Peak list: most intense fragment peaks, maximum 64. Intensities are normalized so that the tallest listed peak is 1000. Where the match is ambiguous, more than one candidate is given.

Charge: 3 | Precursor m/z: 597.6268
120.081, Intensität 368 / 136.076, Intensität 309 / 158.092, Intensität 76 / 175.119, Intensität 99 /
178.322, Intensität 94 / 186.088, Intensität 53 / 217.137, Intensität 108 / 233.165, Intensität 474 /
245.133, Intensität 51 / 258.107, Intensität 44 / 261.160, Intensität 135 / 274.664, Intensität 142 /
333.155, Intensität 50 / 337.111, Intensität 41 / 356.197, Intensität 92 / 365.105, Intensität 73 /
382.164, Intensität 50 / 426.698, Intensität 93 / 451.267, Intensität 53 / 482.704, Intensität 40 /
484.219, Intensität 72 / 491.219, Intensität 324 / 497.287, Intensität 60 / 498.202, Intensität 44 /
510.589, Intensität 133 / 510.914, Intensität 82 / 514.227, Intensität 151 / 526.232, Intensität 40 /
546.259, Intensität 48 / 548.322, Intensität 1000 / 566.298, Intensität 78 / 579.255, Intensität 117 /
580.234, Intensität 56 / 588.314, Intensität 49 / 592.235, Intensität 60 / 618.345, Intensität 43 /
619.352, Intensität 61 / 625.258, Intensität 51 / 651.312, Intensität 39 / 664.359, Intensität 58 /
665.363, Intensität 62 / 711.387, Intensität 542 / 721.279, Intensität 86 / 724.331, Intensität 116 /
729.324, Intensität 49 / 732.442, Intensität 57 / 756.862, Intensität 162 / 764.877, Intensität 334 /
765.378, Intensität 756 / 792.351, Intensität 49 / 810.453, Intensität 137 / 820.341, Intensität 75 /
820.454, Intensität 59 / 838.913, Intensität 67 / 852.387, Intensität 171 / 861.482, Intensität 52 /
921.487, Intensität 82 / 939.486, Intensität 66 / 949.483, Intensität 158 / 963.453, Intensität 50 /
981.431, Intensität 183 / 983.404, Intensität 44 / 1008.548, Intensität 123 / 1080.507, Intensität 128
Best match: IFPNEVQEVYPYLR with an aluminium ion in place of three protons (+23.958 Da); the site is not settled - high, 90%
Peak assignments:
  548.322 y4
  711.387 y5
  233.165 a2
  120.081 immonium F
  136.076 immonium Y
  981.431 b8
  852.387 b7
  756.862 y12-H2O(2+)
  274.664 y4(2+)
  810.453 y6
  261.160 b2
  1080.507 b9
  724.331 b6
  175.119 y1
  356.197 y5(2+)
  721.279 int(PNE[Cation:Al]VQE)
  510.914 y12(3+)
  921.487 y7-H2O
  158.092 y1-NH3
  365.105 int(PNE[Cation:Al])
  592.235 int(PNE[Cation:Al]VQ)
  451.267 y3
  625.258 b5
  258.107 int(QE)
  651.312 y10-H2O(2+)

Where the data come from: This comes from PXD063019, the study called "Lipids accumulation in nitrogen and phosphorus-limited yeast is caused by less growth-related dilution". The study's record names Yarrowia lipolytica and Rhodotorula toruloides. Proteins were subjected to digestion with trypsin. These are HCD spectra.